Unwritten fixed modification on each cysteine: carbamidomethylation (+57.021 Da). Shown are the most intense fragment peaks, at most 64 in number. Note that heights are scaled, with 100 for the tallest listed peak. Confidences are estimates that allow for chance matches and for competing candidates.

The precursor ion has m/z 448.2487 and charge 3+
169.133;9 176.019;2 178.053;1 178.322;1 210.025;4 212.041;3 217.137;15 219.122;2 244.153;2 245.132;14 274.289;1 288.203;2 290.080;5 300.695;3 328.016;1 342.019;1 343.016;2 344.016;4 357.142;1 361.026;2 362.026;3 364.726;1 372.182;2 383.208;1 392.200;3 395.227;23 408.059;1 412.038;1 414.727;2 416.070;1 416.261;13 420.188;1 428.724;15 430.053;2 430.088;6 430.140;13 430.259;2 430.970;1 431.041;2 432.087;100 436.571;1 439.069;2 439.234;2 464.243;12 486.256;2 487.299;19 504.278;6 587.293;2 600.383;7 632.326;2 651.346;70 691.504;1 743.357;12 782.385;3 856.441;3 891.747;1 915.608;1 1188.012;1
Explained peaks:
* 288.203 = y2
* 416.261 = y3
* 487.299 = y4
* 244.153 = y4^2+
* 600.383 = y5
* 300.695 = y5^2+
* 364.726 = y6^2+
* 486.256 = b5
* 743.357 = b7
* 856.441 = b8
Candidates:
- IGSVEEQLAQLR (99%)
PTMs: none
Molecular formula: C57H99N17O20
Cleavages seen: 6 of 11
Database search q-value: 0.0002
Neutral mass: 1341.724 Da
Termini: one end was not made by the enzyme
Order not shown by the fragments: I1-E5, L11-R12

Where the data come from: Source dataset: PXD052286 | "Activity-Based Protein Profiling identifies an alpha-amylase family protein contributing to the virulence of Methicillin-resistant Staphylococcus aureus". In terms of species, the sample is from Staphylococcus aureus. Conditions of this sample: strain: USA300 JE2; material: cells; medium: tryptic soy agar with 100 mM MgCl2; time: 24 h growth; extract: streptavidin enrichment of probe-labelled proteins. Proteolytic enzyme: trypsin. Instrument: LTQ Orbitrap (fragmentation by CID).